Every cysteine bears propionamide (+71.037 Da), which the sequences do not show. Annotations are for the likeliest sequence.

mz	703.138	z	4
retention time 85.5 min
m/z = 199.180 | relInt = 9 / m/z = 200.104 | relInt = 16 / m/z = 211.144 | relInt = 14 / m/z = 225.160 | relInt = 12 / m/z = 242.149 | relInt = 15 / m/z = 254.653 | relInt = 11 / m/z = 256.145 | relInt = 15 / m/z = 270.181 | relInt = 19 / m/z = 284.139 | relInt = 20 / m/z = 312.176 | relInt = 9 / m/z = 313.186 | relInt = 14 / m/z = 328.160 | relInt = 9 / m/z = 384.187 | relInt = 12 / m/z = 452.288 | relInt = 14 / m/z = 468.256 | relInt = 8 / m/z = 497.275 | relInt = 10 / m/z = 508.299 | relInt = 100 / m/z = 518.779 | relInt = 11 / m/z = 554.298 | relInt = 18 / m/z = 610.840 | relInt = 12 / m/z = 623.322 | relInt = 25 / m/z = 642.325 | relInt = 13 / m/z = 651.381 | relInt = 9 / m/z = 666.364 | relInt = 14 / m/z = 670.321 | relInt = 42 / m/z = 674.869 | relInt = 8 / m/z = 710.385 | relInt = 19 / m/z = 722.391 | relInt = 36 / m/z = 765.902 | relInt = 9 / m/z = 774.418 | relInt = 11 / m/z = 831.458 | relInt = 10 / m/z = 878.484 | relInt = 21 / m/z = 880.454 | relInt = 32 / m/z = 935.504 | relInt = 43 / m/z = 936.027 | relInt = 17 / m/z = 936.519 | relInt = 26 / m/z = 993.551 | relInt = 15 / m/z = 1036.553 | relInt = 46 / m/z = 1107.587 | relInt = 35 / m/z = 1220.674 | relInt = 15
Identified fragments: 312.176 -> y2 +HR, 508.299 -> y4 +PV, 254.653 -> y4^2+, 623.322 -> y5 +D, 722.391 -> y6 +V, 878.484 -> y8 +GV, 935.504 -> y9 +G, 468.256 -> y9^2+, 518.779 -> y10^2+ +T, 1107.587 -> y11 +A, 554.298 -> y11^2+, 1220.674 -> y12 +L, 610.840 -> y12^2+, 674.869 -> y13^2+ +Q, 710.385 -> y14^2+ +A, 774.418 -> y15^2+ +Q, 936.027 -> y18^2+ +PLL, 270.181 -> b3 +GLV, 1036.553 -> b10, 765.902 -> y15-17^2+, 200.104 -> internal-QA, 211.144 -> internal-LP, 242.149 -> internal-LQ, 256.145 -> internal-PW-28, 284.139 -> internal-PW, 313.186 -> internal-LQA, 328.160 -> internal-QAQ, 452.288 -> internal-PLLQ, 651.381 -> internal-PLLQAQ, 670.321 -> internal-PWSEGL
Top hit: GLVPWSEGLPLLQAQLATGGVVDPVHR
Confidence in the match: 0.99
Competing matches: n/a
Formula: C128H205N35O36
Calculated mass: 2808.5286 Da
Explained intensity: 81%
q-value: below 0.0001
Protein's organism: Bos taurus
Neutral mass: 2808.523 Da
Order not fixed by the main ion series: G1-V3, P4-L9, G20-V21, P24-V25, H26-R27

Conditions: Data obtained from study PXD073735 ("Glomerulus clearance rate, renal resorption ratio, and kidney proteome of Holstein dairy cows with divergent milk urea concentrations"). Taxon: Bos taurus. Sample conditions: strain: German Holstein; material: kidney cortex and medulla; medium: total mixed ration, 15% crude protein. Digestion: trypsin. For these measurements the instrument was Q Exactive HF.